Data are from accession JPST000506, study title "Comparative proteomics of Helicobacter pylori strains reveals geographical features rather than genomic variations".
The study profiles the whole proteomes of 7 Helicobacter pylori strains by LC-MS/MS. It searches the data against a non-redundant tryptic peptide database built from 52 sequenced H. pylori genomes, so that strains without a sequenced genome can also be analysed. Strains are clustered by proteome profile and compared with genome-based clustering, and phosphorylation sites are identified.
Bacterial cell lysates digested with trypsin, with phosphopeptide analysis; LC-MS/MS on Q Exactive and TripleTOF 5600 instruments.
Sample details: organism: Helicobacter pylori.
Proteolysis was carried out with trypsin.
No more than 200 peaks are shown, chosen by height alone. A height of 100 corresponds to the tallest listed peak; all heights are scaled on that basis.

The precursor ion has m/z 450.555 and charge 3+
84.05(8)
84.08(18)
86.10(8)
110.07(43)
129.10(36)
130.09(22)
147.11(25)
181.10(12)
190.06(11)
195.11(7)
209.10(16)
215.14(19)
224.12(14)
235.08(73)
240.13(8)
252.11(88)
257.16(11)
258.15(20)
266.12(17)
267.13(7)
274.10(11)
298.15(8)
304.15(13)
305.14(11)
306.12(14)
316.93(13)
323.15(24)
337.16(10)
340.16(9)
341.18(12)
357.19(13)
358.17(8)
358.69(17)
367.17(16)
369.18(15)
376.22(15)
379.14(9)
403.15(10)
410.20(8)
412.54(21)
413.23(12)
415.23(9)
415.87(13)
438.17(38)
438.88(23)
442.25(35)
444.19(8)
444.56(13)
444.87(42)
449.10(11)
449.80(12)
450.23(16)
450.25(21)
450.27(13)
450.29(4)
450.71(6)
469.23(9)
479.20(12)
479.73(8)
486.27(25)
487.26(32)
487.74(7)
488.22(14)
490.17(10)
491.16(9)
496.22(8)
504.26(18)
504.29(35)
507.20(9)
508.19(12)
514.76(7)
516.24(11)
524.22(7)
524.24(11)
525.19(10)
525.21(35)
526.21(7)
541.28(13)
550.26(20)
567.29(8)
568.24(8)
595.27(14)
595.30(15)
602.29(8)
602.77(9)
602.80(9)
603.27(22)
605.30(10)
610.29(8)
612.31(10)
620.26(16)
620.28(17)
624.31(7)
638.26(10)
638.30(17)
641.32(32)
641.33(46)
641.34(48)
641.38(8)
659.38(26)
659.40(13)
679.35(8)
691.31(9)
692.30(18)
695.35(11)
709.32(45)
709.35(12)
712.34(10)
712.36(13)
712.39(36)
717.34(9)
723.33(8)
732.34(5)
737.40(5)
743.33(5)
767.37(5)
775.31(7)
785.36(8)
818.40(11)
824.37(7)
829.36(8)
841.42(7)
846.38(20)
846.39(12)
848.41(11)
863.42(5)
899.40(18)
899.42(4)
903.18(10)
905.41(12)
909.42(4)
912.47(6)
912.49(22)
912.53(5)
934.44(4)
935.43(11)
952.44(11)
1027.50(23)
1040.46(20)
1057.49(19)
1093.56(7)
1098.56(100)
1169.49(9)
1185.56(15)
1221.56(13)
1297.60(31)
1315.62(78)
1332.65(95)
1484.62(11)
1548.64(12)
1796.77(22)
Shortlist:
- NHADSLAHQTQK, 99%
Elemental formula: C55H88N20O20; Intensity explained: 43%; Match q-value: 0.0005
Matched peaks:
86.10: imm(L/I)
110.07: imm(H)
129.10: y1-H2O
147.11: y1
209.10: int. HA
224.12: a2
235.08: b2-NH3
252.11: b2
258.15: y2-NH3
305.14: b3-H2O
306.12: b3-NH3
323.15: b3
376.22: y3
412.54: y11+++
413.23: y7++
438.17: b4
444.56: p-H2O+++
444.87: p-NH3+++
479.20: b9-NH3++
486.27: y4-H2O
487.26: y4-NH3
487.74: b9++
504.29: y4
507.20: b5-H2O
525.21: b5
526.21: b5 iso1
602.29: b11++
610.29: a6
620.28: b6-H2O
624.31: y5-NH3
638.30: b6
641.34: y5
691.31: b7-H2O
692.30: b7-NH3
695.35: y6-NH3
709.32: b7
712.36: y6
829.36: b8-NH3
846.38: b8
912.49: y8
1027.50: y9
1057.49: b10-H2O
1098.56: y10
1185.56: b11-H2O